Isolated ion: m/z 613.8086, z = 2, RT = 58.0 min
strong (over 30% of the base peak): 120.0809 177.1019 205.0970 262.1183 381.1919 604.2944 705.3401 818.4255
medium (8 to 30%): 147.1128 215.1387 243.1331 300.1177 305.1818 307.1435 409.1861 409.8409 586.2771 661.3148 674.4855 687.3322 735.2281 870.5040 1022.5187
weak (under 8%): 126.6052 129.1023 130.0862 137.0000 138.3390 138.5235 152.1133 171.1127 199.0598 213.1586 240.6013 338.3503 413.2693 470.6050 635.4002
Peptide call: GFGFITPSDGTK
P(correct): 0.99
PTMs: none
Elemental formula: C56H83N13O18
Error: +3.9 ppm
Explained intensity: 81%
Cleavages seen: 7 of 11
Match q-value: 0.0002
Protein: Cold-shock protein (THSYN_07730, A0A2K8U5J0)
Taxon: Candidatus Thiodictyon
Observed mass: 1225.603 Da
Peak assignments:
  120.0809 immonium F
  129.1023 y1-H2O
  130.0862 y1-NH3
  147.1128 y1
  177.1019 a2
  205.0970 b2
  215.1387 internal-IT
  262.1183 b3
  300.1177 internal-PSD
  305.1818 y3
  381.1919 a4
  409.1861 b4
  586.2771 y6-H2O
  604.2944 y6
  687.3322 y7-H2O
  705.3401 y7
  818.4255 y8
  1022.5187 y10

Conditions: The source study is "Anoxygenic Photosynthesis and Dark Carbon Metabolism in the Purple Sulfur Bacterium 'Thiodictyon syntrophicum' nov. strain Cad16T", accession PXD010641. The origin of the sample is Candidatus Thiodictyon syntrophicum str. Cad16. Cell pellets lysed in sodium deoxycholate, sonicated, digested with iST kit; nanoLC C18 column, Q Exactive DDA, label-free quantification with MaxQuant. Experimental condition: strain: Cad16T; genome: GCA_002813775.1; material: cells from in situ dialysis bag culture; medium: autotrophic Pfennig's medium II; setting: Lake Cadagno chemocline, in situ. Cleaved with trypsin. Spectra were recorded on Q Exactive using HCD fragmentation.